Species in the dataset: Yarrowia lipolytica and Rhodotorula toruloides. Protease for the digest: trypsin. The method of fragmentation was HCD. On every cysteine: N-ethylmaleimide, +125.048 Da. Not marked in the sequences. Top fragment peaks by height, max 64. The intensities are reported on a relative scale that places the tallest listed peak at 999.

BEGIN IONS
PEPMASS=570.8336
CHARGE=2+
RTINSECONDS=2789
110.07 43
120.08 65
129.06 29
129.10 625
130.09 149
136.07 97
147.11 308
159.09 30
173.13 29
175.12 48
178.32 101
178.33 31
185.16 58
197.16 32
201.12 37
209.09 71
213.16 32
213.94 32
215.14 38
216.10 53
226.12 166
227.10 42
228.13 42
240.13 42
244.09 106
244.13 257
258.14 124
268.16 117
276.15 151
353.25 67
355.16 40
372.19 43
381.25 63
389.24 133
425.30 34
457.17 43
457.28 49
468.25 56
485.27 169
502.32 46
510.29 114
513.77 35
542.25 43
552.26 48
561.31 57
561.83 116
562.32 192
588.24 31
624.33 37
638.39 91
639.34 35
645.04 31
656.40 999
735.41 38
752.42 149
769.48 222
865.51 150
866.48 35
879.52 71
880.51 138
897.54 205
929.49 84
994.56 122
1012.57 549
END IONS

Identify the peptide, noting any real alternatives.
KDQIPGLLEK
Certainty: confident

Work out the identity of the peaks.
y1-H2O (129.10), y1-NH3 (130.09), y1 (147.11), int(DQ-CO) (216.10), b2-H2O (226.12), b2-NH3 (227.10), int(DQ) (244.09), b2 (244.13), y2-H2O (258.14), int(IPG) (268.16), y2 (276.15), b3-NH3 (355.16), b3 (372.19), int(IPGL) (381.25), y3 (389.24), a4 (457.28), b4-NH3 (468.25), b4 (485.27), y4 (502.32), int(PGLLE) (510.29), precursor-H2O(2+) (561.83), precursor-NH3(2+) (562.32), y6-H2O (638.39), b6 (639.34), y6 (656.40), b7-NH3 (735.41), b7 (752.42), y7 (769.48), b8 (865.51), y8-H2O (879.52), y8-NH3 (880.51), y8 (897.54), b9 (994.56), y9 (1012.57)

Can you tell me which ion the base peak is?
The peak at m/z 656.40 is y6: the last 6 residues (PGLLEK), charge 1+.

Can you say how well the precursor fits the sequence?
The calculated m/z is 570.8348, so the error is -2.1 ppm.